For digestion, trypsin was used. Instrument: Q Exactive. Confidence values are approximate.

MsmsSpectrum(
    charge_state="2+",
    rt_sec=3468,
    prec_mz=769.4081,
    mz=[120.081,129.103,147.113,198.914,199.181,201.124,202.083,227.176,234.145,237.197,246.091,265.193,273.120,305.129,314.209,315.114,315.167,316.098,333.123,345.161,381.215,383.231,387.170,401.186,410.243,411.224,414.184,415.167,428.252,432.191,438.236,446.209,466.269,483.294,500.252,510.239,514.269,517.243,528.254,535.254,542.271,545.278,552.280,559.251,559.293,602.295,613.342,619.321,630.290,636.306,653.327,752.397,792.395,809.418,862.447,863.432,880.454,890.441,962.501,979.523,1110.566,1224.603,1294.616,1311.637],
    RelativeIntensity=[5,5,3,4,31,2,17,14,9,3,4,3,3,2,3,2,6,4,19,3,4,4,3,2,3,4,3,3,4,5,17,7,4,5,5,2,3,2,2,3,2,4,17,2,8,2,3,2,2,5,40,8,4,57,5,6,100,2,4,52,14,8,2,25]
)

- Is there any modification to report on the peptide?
  No, none to report.

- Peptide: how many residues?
  The peptide has 15 residues.

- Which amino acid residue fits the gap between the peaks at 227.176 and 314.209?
  With a residue mass of 87.032, serine (S) matches the gap of 87.033.

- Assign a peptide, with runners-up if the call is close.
  LLSNMVAGVTNGFSK (very high, 99%)

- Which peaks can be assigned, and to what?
  120.081  immonium F
129.103  y1-H2O
147.113  y1
199.181  a2
201.124  LS internal
202.083  SN internal
227.176  b2
234.145  y2
246.091  NM internal
273.120  TNG internal
314.209  b3
315.114  SNM-H2O internal
315.167  LSN internal
333.123  SNM internal
345.161  NMV internal
381.215  y3
410.243  b4-H2O
411.224  b4-NH3
428.252  b4
432.191  SNMV internal
438.236  y4
446.209  LSNM internal
535.254  y5-NH3
542.271  b5-NH3
552.280  y5
559.293  b5
636.306  y6-NH3
653.327  y6
752.397  y7
792.395  y8-NH3
809.418  y8
862.447  y9-H2O
863.432  y9-NH3
880.454  y9
962.501  y10-NH3
979.523  y10
1110.566  y11
1224.603  y12
1294.616  y13-NH3
1311.637  y13

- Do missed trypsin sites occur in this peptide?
  The peptide contains none.